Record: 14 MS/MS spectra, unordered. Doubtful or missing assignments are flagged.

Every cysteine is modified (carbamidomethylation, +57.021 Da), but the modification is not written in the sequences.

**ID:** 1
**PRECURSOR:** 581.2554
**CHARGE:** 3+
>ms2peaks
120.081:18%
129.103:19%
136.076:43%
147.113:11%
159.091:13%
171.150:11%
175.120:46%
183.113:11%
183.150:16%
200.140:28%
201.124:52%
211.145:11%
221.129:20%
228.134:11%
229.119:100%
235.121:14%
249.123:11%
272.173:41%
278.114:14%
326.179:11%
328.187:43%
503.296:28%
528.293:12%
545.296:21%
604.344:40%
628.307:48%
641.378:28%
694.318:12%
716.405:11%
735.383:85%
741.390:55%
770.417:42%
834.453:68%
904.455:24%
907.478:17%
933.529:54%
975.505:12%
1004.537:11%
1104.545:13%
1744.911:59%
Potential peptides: {"NICGDVCTYNPTEAK": "low, 60%", "other": "low, 40%"}
Fragment annotation: 201.124 -> y2-NH3+; 136.076 -> immonium Y; 200.140 -> a2+; 545.296 -> y5+; 129.103 -> y1-H2O+; 147.113 -> y1+; 228.134 -> b2+

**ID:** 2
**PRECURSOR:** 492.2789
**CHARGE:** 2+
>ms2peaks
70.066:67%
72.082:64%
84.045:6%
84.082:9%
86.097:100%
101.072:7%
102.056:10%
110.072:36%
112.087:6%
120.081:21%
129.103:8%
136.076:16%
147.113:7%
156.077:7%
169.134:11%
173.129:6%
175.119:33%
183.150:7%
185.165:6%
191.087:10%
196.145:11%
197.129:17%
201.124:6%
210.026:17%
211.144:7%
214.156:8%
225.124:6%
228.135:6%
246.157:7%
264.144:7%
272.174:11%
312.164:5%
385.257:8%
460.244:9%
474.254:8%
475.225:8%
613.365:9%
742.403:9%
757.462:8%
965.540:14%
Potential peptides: {"QIELDLPR": "very high, 99%"}
Fragment annotation: 86.097 -> immonium L/I; 70.066 -> immonium P; 175.119 -> y1+; 272.174 -> y2+; 102.056 -> immonium E; 742.403 -> y6+; 613.365 -> y5+; 214.156 -> a2+; 385.257 -> y3+; 183.150 -> int LP-CO; 101.072 -> a1+; 211.144 -> int LP; 225.124 -> b2-NH3+; 84.045 -> immonium E-H2O; 112.087 -> immonium R-NH3

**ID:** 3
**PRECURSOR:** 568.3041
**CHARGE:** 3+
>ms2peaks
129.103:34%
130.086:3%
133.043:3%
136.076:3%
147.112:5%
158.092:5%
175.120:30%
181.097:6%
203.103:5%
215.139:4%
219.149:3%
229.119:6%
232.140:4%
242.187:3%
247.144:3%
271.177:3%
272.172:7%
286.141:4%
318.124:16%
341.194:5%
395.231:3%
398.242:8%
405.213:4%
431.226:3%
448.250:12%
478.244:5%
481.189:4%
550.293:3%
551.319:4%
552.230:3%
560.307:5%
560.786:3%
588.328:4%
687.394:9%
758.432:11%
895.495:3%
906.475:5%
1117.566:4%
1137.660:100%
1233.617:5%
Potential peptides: {"IKVELSGDNKVDGSNK": "high, 90%"}
Fragment annotation: 129.103 -> y1-H2O+; 1233.617 -> y12+; 147.112 -> y1+; 405.213 -> y4+; 242.187 -> b2+; 431.226 -> y8++; 130.086 -> y1-NH3+

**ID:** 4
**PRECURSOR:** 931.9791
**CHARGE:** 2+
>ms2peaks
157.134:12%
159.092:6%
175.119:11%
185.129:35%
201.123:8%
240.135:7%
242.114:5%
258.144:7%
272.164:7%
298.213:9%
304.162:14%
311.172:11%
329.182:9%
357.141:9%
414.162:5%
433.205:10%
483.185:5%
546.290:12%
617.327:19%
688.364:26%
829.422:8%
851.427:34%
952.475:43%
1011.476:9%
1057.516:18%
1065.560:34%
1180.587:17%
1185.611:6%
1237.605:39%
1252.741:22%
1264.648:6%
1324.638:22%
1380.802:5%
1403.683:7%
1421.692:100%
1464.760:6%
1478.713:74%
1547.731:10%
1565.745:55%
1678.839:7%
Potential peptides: {"LALSGPSGDLTYAALEER": "very high, 99%"}
Fragment annotation: 1421.692 -> y13+; 1478.713 -> y14+; 1565.745 -> y15+; 952.475 -> y8+; 1237.605 -> y11+; 185.129 -> b2+; 851.427 -> y7+; 1065.560 -> y9+; 688.364 -> y6+; 1324.638 -> y12+; 617.327 -> y5+; 1180.587 -> y10+; 304.162 -> y2+; 157.134 -> a2+; 546.290 -> y4+; 175.119 -> y1+; 1547.731 -> y15-H2O+; 433.205 -> y3+; 357.141 -> int PSGD; 329.182 -> int ALSG; 298.213 -> b3+; 201.123 -> int LS; 1678.839 -> y16+; 258.144 -> int LSG; 1403.683 -> y13-H2O+; 240.135 -> int LSG-H2O; 242.114 -> int SGP

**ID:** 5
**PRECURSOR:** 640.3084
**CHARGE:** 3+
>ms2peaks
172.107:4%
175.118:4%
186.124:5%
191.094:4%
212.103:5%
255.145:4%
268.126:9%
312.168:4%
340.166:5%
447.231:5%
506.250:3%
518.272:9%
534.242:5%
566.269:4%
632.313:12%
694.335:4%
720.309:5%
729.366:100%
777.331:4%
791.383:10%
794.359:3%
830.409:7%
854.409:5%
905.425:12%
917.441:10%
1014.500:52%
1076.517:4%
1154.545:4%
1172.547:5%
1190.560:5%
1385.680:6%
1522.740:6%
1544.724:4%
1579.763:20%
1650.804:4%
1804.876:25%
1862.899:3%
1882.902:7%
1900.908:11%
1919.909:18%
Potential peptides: {"GGPGAGHGEGKPSTPNASANR": "very high, 99%"}
Fragment annotation: 729.366 -> y7+; 1014.500 -> y10+; 1804.876 -> y19+; 1579.763 -> y16+; 632.313 -> y6+; 905.425 -> b11+; 917.441 -> y9+; 518.272 -> y5+; 830.409 -> y8+; 1522.740 -> y15+; 1385.680 -> y14+; 186.124 -> int GK; 447.231 -> y4+; 1190.560 -> b14+; 534.242 -> b7+; 212.103 -> b3+; 1172.547 -> b14-H2O+; 854.409 -> y18++; 720.309 -> b9+; 340.166 -> b5+; 175.118 -> y1+; 312.168 -> a5+; 777.331 -> b10+; 1650.804 -> y17+; 506.250 -> a7+

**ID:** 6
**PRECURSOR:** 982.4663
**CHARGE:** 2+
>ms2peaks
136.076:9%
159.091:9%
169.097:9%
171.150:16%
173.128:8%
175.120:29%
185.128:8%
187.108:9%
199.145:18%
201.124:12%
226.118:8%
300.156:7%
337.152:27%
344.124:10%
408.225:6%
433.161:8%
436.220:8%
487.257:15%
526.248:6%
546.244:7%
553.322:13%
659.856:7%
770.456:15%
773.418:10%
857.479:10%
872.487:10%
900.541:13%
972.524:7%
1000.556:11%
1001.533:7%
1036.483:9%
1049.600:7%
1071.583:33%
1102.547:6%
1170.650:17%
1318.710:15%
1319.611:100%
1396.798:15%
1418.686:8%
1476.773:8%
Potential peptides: {"VDSTDEM(+15.99)VAQVDEQLLR": "high, 90%"}
Fragment annotation: 1071.583 -> y9+; 175.120 -> y1+; 1170.650 -> y10+; 872.487 -> y7+; 773.418 -> y6+; 187.108 -> a2+; 433.161 -> int STDE

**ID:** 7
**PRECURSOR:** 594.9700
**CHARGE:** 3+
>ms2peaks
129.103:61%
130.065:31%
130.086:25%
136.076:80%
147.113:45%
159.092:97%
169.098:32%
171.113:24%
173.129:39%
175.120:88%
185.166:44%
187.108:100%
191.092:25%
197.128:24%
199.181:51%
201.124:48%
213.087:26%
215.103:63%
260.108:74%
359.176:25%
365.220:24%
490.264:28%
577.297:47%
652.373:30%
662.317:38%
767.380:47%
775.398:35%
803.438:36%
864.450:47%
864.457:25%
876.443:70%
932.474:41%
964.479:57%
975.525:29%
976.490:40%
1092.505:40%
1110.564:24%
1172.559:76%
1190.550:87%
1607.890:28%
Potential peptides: {"GAQELYGVTPDLATYGK": "high, 90%"}
Fragment annotation: 187.108 -> y2-NH3+; 136.076 -> immonium Y; 129.103 -> y1-H2O+; 864.450 -> y8+; 147.113 -> y1+; 662.317 -> b6+; 652.373 -> y6+; 130.086 -> y1-NH3+

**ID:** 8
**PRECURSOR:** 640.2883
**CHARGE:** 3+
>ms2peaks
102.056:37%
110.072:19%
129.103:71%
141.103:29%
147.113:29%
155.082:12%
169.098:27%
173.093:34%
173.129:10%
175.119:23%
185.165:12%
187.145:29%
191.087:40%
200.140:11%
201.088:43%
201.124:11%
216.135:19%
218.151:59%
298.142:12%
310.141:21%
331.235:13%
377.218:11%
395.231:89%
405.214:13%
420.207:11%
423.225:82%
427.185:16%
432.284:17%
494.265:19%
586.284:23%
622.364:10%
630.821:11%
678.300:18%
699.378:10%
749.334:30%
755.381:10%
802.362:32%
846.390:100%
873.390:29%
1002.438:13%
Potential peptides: {"AEDTKGEAAEAPAEESKDA": "high, 90%"}
Fragment annotation: 846.390 -> y8+; 201.088 -> b2+; 102.056 -> immonium E; 173.093 -> a2+; 802.362 -> b8+; 749.334 -> y7+; 873.390 -> b9+; 678.300 -> y6+; 427.185 -> int PAEE; 1002.438 -> b10+; 298.142 -> int EAP; 420.207 -> y4+

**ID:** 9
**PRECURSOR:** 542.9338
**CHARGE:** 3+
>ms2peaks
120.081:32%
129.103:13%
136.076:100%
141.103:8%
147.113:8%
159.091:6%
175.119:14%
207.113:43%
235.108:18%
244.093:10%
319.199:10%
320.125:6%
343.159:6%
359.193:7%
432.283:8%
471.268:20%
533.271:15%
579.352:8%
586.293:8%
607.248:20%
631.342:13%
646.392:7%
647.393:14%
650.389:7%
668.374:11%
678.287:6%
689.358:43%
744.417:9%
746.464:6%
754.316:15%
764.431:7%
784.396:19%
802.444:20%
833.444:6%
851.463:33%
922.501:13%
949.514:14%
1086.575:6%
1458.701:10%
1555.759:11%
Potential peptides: {"APDQEHFLGVEQTR": "very high, 99%"}
Fragment annotation: 689.358 -> y6+; 120.081 -> immonium F; 802.444 -> y7+; 607.248 -> int PDQEH; 533.271 -> y4+; 754.316 -> int PDQEHF; 949.514 -> y8+; 175.119 -> y1+; 1555.759 -> y13+; 1458.701 -> y12+; 141.103 -> a2+; 678.287 -> b6+; 1086.575 -> y9+

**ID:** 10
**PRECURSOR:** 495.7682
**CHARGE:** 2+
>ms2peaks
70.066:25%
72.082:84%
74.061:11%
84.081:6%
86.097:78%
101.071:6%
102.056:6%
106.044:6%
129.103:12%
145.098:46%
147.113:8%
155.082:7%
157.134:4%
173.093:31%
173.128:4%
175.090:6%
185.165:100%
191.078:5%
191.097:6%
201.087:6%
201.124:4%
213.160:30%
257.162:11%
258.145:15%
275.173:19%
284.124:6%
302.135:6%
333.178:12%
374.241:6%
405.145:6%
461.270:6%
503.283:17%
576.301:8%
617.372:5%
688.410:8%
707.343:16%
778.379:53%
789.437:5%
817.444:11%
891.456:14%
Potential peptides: {"VLAMDSVQK": "very high, 99%"}
Fragment annotation: 185.165 -> a2+; 72.082 -> immonium V; 86.097 -> immonium L/I; 778.379 -> y7+; 213.160 -> b2+; 275.173 -> y2+; 707.343 -> y6+; 258.145 -> y2-NH3+; 891.456 -> y8+; 129.103 -> y1-H2O+; 257.162 -> y2-H2O+; 576.301 -> y5+; 147.113 -> y1+; 405.145 -> int AMDS; 461.270 -> y4+; 374.241 -> y3+; 84.081 -> immonium K-NH3; 284.124 -> int DSV-H2O; 302.135 -> int DSV; 101.071 -> immonium Q

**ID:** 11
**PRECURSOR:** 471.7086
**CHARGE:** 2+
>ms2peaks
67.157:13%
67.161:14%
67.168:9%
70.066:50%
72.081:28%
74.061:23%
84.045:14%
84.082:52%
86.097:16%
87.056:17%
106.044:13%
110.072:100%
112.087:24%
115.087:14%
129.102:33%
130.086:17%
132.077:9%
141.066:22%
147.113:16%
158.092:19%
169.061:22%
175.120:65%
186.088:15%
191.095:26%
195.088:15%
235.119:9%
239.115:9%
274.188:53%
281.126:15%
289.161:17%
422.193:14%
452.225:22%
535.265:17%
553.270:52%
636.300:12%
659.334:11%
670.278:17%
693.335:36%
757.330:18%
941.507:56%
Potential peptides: {"ANGM(+15.99)TYNR": "very high, 99%"}
Fragment annotation: 175.120 -> y1+; 553.270 -> y4+; 693.335 -> y6-CH4SO+; 112.087 -> immonium R-NH3; 74.061 -> immonium T; 169.061 -> b2-NH3+; 452.225 -> y3+; 158.092 -> a2+; 757.330 -> y6+; 87.056 -> immonium N; 535.265 -> y4-H2O+; 289.161 -> y2+; 186.088 -> b2+

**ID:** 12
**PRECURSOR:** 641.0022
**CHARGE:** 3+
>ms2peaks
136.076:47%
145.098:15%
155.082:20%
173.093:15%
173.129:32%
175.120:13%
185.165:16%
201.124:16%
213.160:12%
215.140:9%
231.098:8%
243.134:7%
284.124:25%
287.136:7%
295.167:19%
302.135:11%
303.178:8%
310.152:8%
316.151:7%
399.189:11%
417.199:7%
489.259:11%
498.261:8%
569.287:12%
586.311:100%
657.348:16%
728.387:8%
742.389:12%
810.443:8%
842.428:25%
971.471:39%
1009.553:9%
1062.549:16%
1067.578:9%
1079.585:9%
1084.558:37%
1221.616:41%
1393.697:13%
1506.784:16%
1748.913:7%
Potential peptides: {"ATELLTAHLENAAPWGAR": "very high, 99%"}
Fragment annotation: 586.311 -> y5+; 1221.616 -> y11+; 971.471 -> y9+; 1084.558 -> y10+; 284.124 -> b3-H2O+; 842.428 -> y8+; 155.082 -> b2-H2O+; 657.348 -> y6+; 1506.784 -> y14+; 173.093 -> b2+; 145.098 -> a2+; 175.120 -> y1+; 1393.697 -> y13+; 569.287 -> y5-NH3+; 489.259 -> y4+; 302.135 -> b3+; 1079.585 -> b10+; 215.140 -> int LT; 728.387 -> y7+; 310.152 -> int TAH; 231.098 -> int TE; 303.178 -> y3+; 810.443 -> y15++; 243.134 -> int EL; 1748.913 -> y16+

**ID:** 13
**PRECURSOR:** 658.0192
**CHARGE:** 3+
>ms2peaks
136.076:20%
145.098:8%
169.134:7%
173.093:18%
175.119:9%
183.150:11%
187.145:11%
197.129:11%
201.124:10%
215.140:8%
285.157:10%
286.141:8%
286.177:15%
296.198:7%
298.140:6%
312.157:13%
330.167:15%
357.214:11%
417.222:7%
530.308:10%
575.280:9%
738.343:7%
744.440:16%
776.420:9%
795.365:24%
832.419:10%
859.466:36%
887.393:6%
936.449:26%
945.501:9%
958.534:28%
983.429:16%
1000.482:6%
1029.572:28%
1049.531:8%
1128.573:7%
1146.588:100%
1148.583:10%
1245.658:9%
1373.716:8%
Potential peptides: {"LTDLGVGAVPICGTDDKLK": "high, 90%"}
Fragment annotation: 1146.588 -> y10+; 936.449 -> y8+; 330.167 -> b3+; 312.157 -> b3-H2O+; 187.145 -> a2+; 357.214 -> int DKL; 197.129 -> b2-H2O+; 285.157 -> int GVGA; 776.420 -> y7+; 1245.658 -> y11+; 286.141 -> int DLG; 1049.531 -> y9+; 1373.716 -> y13+; 215.140 -> b2+; 1128.573 -> y10-H2O+

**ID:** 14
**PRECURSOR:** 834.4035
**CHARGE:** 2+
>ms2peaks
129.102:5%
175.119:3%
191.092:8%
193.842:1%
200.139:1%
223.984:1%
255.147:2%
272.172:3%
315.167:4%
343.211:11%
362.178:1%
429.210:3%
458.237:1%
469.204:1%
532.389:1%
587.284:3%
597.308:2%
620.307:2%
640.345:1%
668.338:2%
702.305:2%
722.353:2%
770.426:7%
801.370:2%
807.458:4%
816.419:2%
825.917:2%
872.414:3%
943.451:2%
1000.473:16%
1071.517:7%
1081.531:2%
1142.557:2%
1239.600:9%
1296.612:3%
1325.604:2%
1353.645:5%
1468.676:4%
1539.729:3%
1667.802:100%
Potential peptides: {"KADGGPAAGAAVDEDAPR": "very high, 99%"}
Fragment annotation: 1667.802 -> prec+; 1000.473 -> y10+; 343.211 -> y3+; 1239.600 -> y13+; 1071.517 -> y11+; 1353.645 -> y15+; 1468.676 -> y16+; 315.167 -> b3+; 175.119 -> y1+; 872.414 -> y8+; 587.284 -> y5+; 1296.612 -> y14+; 272.172 -> y2+; 429.210 -> b5+; 1539.729 -> y17+; 702.305 -> y6+; 943.451 -> y9+; 668.338 -> b8+; 801.370 -> y7+; 620.307 -> y13++; 255.147 -> y2-NH3+; 1081.531 -> b13+; 1142.557 -> y12+; 1325.604 -> b15+; 597.308 -> b7+; 458.237 -> y4+; 640.345 -> a8+; 200.139 -> b2+

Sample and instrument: Sample origin: Streptomyces rimosus subsp. rimosus. Peptides were produced with trypsin as the protease. Instrument used: Q Exactive HF. Fragment peaks have been charge-reduced to 1+ wherever their charge could be determined.